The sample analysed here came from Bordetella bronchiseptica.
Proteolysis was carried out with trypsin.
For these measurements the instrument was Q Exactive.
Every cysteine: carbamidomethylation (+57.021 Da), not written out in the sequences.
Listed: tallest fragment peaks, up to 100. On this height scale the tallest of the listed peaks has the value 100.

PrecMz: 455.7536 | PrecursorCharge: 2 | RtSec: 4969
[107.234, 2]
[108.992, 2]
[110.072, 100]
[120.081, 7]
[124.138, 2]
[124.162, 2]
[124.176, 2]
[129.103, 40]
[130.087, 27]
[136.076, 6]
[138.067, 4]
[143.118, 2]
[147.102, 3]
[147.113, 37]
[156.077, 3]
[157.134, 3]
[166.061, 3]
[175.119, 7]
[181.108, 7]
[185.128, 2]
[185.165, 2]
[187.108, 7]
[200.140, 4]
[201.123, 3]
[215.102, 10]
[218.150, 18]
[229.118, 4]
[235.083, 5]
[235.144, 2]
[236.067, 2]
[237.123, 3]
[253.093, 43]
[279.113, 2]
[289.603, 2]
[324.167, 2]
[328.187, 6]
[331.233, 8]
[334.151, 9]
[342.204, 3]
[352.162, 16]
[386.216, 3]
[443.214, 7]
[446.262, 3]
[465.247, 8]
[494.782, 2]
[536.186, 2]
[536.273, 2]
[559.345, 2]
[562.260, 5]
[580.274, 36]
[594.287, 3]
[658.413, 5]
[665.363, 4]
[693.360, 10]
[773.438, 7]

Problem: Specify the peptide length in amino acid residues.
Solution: Number of residues: 8.

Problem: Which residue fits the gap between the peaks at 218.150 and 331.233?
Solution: The observed gap, 113.083, agrees with the residue mass of leucine or isoleucine (L/I), 113.084.

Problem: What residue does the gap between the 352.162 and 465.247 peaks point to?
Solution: Here the gap is 113.085, a match for leucine or isoleucine (L/I) with its residue mass of 113.084.

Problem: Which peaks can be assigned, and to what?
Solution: y1 (147.11), y2 (218.15), y3 (331.23), y4 (446.26), y5 (559.35), y6 (658.41), y7 (773.44), b2 (253.09), b3 (352.16), b4 (465.25), b5 (580.27), b6 (693.36), y1-H2O (129.10), y1-NH3 (130.09), y2-H2O (200.14), y2-NH3 (201.12), b2-H2O (235.08), b3-H2O (334.15), b5-H2O (562.26), a3 (324.17), a6 (665.36), internal-LA-CO (157.13), internal-LA (185.13), internal-DV-CO (187.11), internal-DV (215.10), internal-LD (229.12), internal-DVL (328.19), internal-LDL (342.20), internal-DVLD (443.21), Imm-H (110.07)

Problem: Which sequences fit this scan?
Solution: HDVLDLAK (0.99)

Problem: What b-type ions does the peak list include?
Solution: b2, b3, b4, b5 and b6.

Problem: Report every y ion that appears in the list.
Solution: y1, y2, y3, y4, y5, y6 and y7.